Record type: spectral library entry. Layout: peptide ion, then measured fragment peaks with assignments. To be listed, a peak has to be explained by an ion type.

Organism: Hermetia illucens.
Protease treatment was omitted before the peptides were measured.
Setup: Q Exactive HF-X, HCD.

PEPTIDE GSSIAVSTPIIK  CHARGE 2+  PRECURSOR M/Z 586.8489
84.0814 15 imm(K-NH3)
86.0971 100 imm(L/I)
129.1026 23 y1-H2O+
147.1127 9 y1+
171.1126 8 int. AV
173.1285 21 int. SI-CO
183.1488 8 int. PI-CO
201.1235 13 int. SI
211.1442 13 int. PI
214.0823 31 b3-H2O+
232.0939 8 b3+
254.1500 6 int. SIA-H2O
260.1966 12 y2+
272.1595 6 int. SIA
324.2285 7 int. PII
327.1663 9 b4-H2O+
399.2238 8 int. STPI
470.3345 39 y4+
658.4158 31 y6+
757.4832 29 y7+
828.5188 45 y8+
Certainty: 0.99

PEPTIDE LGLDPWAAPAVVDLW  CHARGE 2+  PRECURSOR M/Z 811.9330
159.0918 35 imm(W)
205.0974 98 y1+
240.1338 10 int. AAP
268.1653 33 int. PAV
314.1715 14 int. VVD
318.1819 36 y2+
339.2035 10 int. APAV
355.1769 41 int. PWA
367.2334 12 int. PAVV
399.2238 20 b4+
426.2141 34 int. PWAA
482.2616 52 int. PAVVD
595.3475 11 int. PAVVDL
682.3568 15 b6+
753.3936 39 b7+
799.4290 9 y7+
824.4310 100 b8+
992.5233 42 b10+
1091.5908 34 b11+
Certainty: 0.99

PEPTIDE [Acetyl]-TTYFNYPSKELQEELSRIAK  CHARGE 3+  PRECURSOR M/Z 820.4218
227.1025 59 b2-H2O+
237.1235 36 int. TY-CO
245.1134 16 b2+
262.1193 20 int. FN
265.1183 12 int. TY
313.1870 19 int. PSK
380.1822 19 a3+
390.1662 38 b3-H2O+
408.1761 43 b3+
425.1812 14 int. YFN
442.2271 11 int. PSKE
574.3680 18 y5+
687.4526 18 y6+
765.9311 12 y13++
805.4487 14 y14-H2O++
814.4556 100 y14++
816.4946 21 y7+
895.9877 44 y15++
945.5323 36 y8+
953.0105 42 y16++
1018.0327 14 y17-NH3++
1026.5421 52 y17++
1056.5768 10 y9-NH3+
1073.5973 27 y9+
1108.0762 14 y18++
1186.6818 20 y10+
1315.7334 21 y11+
1627.9017 21 y14+
Certainty: 0.99